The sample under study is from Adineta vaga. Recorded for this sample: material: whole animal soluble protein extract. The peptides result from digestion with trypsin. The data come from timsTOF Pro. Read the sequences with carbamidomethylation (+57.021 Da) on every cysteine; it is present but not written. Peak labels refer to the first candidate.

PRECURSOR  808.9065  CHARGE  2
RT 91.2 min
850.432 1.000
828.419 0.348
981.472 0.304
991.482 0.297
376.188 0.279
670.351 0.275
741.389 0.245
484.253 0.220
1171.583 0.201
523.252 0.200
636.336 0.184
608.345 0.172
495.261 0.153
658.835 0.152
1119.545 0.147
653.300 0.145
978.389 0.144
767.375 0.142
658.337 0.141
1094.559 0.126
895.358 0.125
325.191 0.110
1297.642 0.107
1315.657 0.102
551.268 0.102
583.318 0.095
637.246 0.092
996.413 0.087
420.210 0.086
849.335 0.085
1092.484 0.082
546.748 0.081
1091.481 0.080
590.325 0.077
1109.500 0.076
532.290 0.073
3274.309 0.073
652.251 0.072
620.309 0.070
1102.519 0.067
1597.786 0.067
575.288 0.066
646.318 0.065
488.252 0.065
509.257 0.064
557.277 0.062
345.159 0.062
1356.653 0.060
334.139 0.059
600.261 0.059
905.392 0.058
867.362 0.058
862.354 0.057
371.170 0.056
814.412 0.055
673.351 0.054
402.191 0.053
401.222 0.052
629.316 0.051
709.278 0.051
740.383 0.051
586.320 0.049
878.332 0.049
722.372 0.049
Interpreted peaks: 420.21 y4+ | 850.43 y8+ | 981.47 y9+ | 1094.56 y10+ | 1356.65 y12+ | 376.19 b3+ | 523.25 b4+ | 636.34 b5+ | 767.38 b6+ | 495.26 a4+ | 608.35 a5+ | 488.25 PGYLG internal
Best candidate: LFDFLMPGYLGSEK (good, 90%)
Chemical formula: C77H113N15O21S; Theoretical neutral mass: 1615.7956 Da; Share of listed intensity explained: 35%; Measured neutral mass: 1615.798 Da